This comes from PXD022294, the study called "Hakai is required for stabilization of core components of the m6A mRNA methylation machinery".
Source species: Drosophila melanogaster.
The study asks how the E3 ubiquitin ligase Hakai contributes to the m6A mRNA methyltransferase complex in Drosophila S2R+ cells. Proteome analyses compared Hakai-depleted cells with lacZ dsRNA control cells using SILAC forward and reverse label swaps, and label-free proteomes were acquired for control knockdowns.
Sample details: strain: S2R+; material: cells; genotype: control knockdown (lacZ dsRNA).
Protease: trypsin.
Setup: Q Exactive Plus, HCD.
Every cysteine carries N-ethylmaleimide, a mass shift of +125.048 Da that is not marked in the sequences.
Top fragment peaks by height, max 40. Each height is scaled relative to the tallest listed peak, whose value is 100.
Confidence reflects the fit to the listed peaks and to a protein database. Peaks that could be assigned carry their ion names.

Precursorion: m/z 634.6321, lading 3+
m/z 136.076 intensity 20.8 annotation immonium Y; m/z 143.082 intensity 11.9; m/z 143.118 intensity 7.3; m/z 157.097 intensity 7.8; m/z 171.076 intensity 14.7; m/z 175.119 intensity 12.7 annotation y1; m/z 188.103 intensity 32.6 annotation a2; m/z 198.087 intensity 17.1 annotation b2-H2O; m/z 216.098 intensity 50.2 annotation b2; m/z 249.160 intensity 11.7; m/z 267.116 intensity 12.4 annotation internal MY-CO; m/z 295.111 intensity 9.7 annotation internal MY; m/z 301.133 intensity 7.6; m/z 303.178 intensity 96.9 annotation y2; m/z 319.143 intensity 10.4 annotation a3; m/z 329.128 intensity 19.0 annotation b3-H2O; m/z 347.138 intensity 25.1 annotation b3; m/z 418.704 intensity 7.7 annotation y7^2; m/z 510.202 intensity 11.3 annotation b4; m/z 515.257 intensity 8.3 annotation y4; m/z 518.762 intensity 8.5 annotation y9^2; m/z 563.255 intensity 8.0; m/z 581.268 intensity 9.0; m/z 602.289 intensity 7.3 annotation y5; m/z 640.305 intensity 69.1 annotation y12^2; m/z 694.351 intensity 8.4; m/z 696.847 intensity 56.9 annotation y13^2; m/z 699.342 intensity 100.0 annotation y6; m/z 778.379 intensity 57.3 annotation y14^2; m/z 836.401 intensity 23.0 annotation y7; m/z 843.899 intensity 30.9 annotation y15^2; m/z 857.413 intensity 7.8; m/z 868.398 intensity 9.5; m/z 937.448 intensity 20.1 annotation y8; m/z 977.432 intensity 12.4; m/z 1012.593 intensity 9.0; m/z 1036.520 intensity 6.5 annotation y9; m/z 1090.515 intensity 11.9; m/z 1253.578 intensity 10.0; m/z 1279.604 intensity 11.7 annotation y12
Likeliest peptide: NTMYIGADVTHPSPDQR
Conf.: very high
Chemical formula: C80H124N24O28S | Bonds covered: 12 of 16 | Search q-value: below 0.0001 | Observed mass: 1900.874 Da | Residues the ladder does not order: N1-T2, G6-D8, P14-D15